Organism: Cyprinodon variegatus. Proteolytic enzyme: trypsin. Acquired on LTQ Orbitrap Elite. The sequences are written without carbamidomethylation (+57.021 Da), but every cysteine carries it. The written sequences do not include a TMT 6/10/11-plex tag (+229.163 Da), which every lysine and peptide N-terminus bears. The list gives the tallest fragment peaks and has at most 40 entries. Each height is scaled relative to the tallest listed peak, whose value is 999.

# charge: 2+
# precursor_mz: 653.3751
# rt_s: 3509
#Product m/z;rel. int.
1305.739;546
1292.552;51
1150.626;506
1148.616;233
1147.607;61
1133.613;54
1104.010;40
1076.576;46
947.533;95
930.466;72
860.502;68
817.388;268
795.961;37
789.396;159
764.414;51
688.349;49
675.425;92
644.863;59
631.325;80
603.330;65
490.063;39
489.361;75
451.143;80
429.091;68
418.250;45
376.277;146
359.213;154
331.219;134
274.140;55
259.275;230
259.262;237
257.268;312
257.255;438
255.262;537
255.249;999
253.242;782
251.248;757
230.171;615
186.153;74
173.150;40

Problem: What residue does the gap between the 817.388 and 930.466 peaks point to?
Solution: The gap is 113.078, which matches leucine or isoleucine (L/I), residue mass 113.084.

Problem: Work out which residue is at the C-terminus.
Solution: K (lysine).

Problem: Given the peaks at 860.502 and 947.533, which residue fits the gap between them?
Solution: The separation is 87.031, consistent with serine (S) at residue mass 87.032.

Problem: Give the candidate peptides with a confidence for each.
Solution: ESGQGEIK (99%)

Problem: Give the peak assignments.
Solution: 230.171 (cleaved tag) | 1305.739 (prec) | 817.388 (b6) | 789.396 (a6) | 359.213 (b1) | 376.277 (y1) | 331.219 (a1) | 947.533 (y7) | 675.425 (y4) | 631.325 (b4) | 489.361 (y2) | 930.466 (b7) | 860.502 (y6) | 603.330 (a4) | 644.863 (prec-NH3++) | 688.349 (b5) | 418.250 (a2)

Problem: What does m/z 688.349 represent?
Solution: The peak at m/z 688.349 belongs to b5, i.e. the first 5 residues (ESGQG), charge 1+.

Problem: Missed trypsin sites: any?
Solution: No, none.